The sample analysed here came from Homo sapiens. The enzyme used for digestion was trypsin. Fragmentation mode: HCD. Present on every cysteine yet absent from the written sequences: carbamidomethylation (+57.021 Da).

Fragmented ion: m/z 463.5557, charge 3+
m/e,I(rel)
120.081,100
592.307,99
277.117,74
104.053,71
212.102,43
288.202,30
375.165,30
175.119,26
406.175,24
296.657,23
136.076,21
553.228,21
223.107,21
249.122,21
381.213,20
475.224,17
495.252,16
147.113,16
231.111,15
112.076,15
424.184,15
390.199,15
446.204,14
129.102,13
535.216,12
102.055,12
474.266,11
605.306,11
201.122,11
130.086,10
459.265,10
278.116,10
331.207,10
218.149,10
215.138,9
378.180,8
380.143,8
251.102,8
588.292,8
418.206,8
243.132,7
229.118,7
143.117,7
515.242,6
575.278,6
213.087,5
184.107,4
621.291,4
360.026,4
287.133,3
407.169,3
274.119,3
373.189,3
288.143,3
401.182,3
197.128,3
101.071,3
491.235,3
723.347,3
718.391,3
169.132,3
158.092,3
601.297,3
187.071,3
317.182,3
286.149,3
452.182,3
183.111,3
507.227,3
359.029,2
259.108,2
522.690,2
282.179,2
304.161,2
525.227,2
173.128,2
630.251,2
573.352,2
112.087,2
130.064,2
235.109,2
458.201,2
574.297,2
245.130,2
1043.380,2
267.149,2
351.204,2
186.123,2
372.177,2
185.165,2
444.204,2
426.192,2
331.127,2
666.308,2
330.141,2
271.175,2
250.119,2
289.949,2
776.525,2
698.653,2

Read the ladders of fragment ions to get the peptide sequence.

The neutral mass is 1387.645 Da for the 3+ precursor at m/z 463.5557.

The y series goes from the C-terminus, and its starting value is water plus a proton (19.018):
y1 147.113: +128.095 = K
y2 218.149: +71.036 = A
y3 381.213: +163.064 = Y
y4 495.252: +114.039 = N
y5 592.307: +97.055 = P
y6 723.347: +131.040 = M
Subtract the last y ion from the whole peptide (MH+): 665.31 = an open gap

In the b series, reading runs from the N-terminus and begins at a proton (1.007):
b2 277.117: +276.110 = a mass that would fit E + F
b3 424.184: +147.067 = F
b4 553.228: +129.044 = E
b5 666.308: +113.080 = L/I

The steps fix {276.110}FELMPNYAK, where a mass stands for residues that they leave open. L = Leu or Ile.

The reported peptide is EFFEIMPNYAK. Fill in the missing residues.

The gap of 276.110 is EF, calculated 276.111.
The whole peptide comes to 1387.648 Da, against 1387.645 measured.

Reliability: 99%
Peaks accounted for: 147.113 (y1); 218.149 (y2); 381.213 (y3); 495.252 (y4); 592.307 (y5); 296.657 (y5++); 723.347 (y6); 277.117 (b2); 424.184 (b3); 553.228 (b4); 666.308 (b5); 129.102 (y1-H2O); 130.086 (y1-NH3); 201.122 (y2-NH3); 575.278 (y5-NH3); 288.143 (y5-NH3++); 259.108 (b2-H2O); 406.175 (b3-H2O); 535.216 (b4-H2O); 102.055 (a1); 249.122 (a2); 184.107 (internal PN-CO); 212.102 (internal PN); 215.138 (internal EI-CO); 235.109 (internal YA); 243.132 (internal EI); 245.130 (internal IM); 375.165 (internal PNY); 390.199 (internal FEI); 446.204 (internal PNYA); 104.053 (imm. M); 120.081 (imm. F); 136.076 (imm. Y)